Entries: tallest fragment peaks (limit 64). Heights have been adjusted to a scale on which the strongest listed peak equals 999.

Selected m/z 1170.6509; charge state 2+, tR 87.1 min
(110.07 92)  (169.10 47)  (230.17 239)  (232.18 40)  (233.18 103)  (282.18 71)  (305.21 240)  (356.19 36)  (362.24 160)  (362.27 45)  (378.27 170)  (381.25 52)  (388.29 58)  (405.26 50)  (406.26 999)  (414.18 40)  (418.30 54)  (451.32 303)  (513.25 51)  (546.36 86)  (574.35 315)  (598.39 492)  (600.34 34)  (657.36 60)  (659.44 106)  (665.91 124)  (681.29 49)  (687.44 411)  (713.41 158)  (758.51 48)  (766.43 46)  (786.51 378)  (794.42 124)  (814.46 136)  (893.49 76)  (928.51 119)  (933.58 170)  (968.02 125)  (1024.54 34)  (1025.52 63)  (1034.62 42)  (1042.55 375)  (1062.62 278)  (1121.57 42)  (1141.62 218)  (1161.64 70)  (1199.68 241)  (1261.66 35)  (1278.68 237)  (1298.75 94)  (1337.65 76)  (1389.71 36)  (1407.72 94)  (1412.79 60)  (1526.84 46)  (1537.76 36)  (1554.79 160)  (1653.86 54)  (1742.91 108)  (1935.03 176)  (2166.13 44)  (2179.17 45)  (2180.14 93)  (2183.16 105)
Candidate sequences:
  [TMTpro]-TPALVFEHVNNTDFK[TMTpro], 99%
Modifications: a TMTpro tag on the N-terminus and a TMTpro tag on K15; Chemical formula: C95[13C]14H168N22[15N]4O30; Monoisotopic mass: 2339.2771 Da; Intensity explained: 82%; Measured neutral mass: 2339.287 Da; Residues the ladder does not order: P2-A3
Explained peaks: 110.07 -> immonium H | 169.10 -> int. PA | 282.18 -> int. PAL | 305.21 -> cleaved tag | 378.27 -> a1 | 381.25 -> int. PALV | 406.26 -> b1 | 414.18 -> int. FEH | 451.32 -> y1 | 513.25 -> int. VFEH | 546.36 -> a3 | 574.35 -> b3 | 598.39 -> y2 | 600.34 -> b8^2 | 657.36 -> int. PALVFE | 659.44 -> a4 | 687.44 -> b4 | 713.41 -> y3 | 758.51 -> a5 | 786.51 -> b5 | 814.46 -> y4 | 928.51 -> y5 | 933.58 -> b6 | 968.02 -> y14^2 | 1024.54 -> y6-H2O | 1025.52 -> y6-NH3 | 1034.62 -> a7 | 1042.55 -> y6 | 1062.62 -> b7 | 1141.62 -> y7 | 1161.64 -> p-H2O^2 | 1199.68 -> b8 | 1261.66 -> y8-NH3 | 1278.68 -> y8 | 1298.75 -> b9 | 1389.71 -> y9-H2O | 1407.72 -> y9 | 1412.79 -> b10 | 1526.84 -> b11 | 1537.76 -> y10-NH3 | 1554.79 -> y10 | 1653.86 -> y11 | 1742.91 -> b13 | 1935.03 -> y14

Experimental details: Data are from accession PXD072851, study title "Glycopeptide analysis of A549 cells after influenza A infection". Conditions of this sample: organism: Homo sapiens; influenza A virus; strain: A549; material: cells; fraction: F14. Digested with trypsin. The spectra were recorded with HCD fragmentation.